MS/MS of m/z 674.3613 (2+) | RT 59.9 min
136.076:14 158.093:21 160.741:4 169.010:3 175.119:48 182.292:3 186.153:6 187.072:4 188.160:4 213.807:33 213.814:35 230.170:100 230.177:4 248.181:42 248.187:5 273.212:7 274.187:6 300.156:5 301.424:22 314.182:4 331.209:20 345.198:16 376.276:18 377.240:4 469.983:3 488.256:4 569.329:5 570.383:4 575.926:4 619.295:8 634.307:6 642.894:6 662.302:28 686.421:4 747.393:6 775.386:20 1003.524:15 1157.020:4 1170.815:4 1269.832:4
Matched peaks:
ion	m/z
y1 +R	175.12
y2 +V	274.19
y3 +G	331.21
y6 +LIE	686.42
y9 +MGE	1003.52
b1 +(+229.16)-D	345.20
b4 +MGE	662.30
b5 +L	775.39
y1-17	158.09
y3-17	314.18
a4	634.31
a5	747.39
int. GEL	300.16
tag ion	230.17
Peptide candidates:
#1 (+229.16)-DMGELIEGVR	0.99
Mods: a TMT 6/10/11-plex tag on the N-terminus; Theoretical neutral mass: 1346.7067 Da; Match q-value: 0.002; Source protein: Regulator of G-protein signaling 12 (Rgs12, Q8CGE9); Residues: 391-400; Species: Mus musculus; Precursor neutral mass: 1346.708 Da; Residues the ladder does not order: M2-E4, I6-E7

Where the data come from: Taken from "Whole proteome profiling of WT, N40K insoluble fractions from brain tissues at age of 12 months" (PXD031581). In terms of species, the sample is from Mus musculus. Sample details: run type: fraction series; material: hippocampus; time: 12 months of age; extract: RIPA-insoluble fraction (8 M urea, 2% SDS); tmt mix: wild type and N40K transgenic; fraction: 35. Digestion: trypsin. Instrument and fragmentation method: Q Exactive HF, HCD.